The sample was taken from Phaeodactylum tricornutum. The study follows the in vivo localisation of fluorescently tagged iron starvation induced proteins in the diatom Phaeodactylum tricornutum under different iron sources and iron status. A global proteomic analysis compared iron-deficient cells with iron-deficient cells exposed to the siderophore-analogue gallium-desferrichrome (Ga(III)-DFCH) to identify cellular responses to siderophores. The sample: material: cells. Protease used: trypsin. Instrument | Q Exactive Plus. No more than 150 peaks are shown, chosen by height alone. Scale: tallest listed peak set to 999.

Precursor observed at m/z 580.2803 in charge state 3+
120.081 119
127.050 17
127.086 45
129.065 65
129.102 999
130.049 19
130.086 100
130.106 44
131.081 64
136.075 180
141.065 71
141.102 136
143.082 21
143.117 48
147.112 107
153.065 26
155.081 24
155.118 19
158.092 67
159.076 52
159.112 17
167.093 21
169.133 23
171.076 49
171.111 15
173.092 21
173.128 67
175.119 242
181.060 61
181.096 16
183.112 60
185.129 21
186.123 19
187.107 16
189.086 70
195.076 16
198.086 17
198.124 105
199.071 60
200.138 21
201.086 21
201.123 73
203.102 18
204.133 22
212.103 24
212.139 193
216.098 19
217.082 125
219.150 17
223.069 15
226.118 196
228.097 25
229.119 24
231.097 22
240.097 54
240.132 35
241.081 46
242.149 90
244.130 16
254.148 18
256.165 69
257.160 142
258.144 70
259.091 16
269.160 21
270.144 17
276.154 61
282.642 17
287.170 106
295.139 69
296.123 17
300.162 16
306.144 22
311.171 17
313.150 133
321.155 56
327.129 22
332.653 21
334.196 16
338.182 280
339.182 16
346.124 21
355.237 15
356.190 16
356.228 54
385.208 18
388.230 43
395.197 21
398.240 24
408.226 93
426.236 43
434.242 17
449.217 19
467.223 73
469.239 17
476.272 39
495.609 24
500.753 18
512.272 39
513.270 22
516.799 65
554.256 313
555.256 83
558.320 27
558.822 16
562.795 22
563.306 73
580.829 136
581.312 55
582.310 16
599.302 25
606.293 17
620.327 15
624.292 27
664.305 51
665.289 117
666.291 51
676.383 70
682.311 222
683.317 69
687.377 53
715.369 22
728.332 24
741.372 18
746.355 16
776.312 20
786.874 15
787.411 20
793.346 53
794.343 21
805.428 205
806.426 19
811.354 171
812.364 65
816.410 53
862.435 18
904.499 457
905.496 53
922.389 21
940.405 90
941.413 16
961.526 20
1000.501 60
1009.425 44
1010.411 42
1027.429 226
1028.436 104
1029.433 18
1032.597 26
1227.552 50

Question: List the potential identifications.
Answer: {"(cam)-TKPQSISEEQSEYR": "fairly confident, 90%"}

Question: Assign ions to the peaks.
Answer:
ion	m/z
a1	131.081
imm Y	136.075
y1-NH3	158.092
b1	159.076
y1	175.119
b2-H2O	269.160
b2-NH3	270.144
b2	287.170
internal PQS-H2O	295.139
b5++	300.162
internal PQS	313.150
y2-NH3	321.155
y5-H2O++	332.653
y2	338.182
y2 M+1	339.182
internal SEE	346.124
a3	356.228
internal PQSI	426.236
y3-H2O	449.217
y3	467.223
y4	554.256
y4 M+1	555.256
y5-H2O	664.305
y5-NH3	665.289
y5-NH3 M+1	666.291
y5	682.311
y5 M+1	683.317
y6-H2O	793.346
y6-H2O M+1	794.343
y6	811.354
y6 M+1	812.364
y7-H2O	922.389
y7	940.405
y7 M+1	941.413
y8-H2O	1009.425
y8-NH3	1010.411
y8	1027.429
y8 M+1	1028.436
y8 M+2	1029.433
y10	1227.552

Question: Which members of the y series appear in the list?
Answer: y1, y2, y3, y4, y5, y6, y7, y8 and y10.

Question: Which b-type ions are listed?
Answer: b1, b2 and b5.

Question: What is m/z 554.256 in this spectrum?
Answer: The peak at m/z 554.256 is y4: the last 4 residues (SEYR), charge 1+.